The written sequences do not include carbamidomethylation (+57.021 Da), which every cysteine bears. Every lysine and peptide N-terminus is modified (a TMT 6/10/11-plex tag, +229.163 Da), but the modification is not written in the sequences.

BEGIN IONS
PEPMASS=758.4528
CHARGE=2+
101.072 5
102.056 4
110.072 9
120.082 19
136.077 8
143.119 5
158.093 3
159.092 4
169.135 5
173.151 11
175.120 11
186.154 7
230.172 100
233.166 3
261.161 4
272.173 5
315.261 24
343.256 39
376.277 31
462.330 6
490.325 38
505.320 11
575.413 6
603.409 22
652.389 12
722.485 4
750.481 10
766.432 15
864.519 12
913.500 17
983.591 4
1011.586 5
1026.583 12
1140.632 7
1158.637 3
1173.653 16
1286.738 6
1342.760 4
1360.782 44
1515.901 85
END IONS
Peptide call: LFLFNFEK (prob. 99%)
Mods: only the fixed ones
Chemical formula: C70[13C]8H116N12[15N]2O16
Calculated mass: 1514.8903 Da
Mass error: +0.5 ppm
Matched intensity: 80%
Bond coverage: 7 of 7
Protein's organism: Cupriavidus necator
Order not shown by the fragments: none
Assigned peaks:
* 230.172 = whole tag
* 1515.901 = prec+
* 343.256 = b(1)+
* 490.325 = b(2)+
* 376.277 = y(1)+
* 315.261 = a(1)+
* 603.409 = b(3)+
* 120.082 = imm(F)
* 913.500 = y(5)+
* 1173.653 = y(7)+
* 766.432 = y(4)+
* 864.519 = b(5)+
* 1026.583 = y(6)+
* 652.389 = y(3)+
* 505.320 = y(2)+
* 750.481 = b(4)+
* 1140.632 = b(7)+
* 462.330 = a(2)+
* 575.413 = a(3)+
* 1011.586 = b(6)+
* 102.056 = imm(E)
* 983.591 = a(6)+
* 722.485 = a(4)+
* 261.161 = int(FL)
* 233.166 = int(FL-CO)

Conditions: In terms of species, the sample is from Cupriavidus necator H16. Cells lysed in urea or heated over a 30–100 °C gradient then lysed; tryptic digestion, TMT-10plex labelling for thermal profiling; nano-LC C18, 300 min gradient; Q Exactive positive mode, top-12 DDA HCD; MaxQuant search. The sample: strain: H16; material: cells. Digestion was done with trypsin. Instrument for these spectra: Q Exactive. Fragment m/z values are singly charged equivalents where a charge could be assigned, and as recorded otherwise.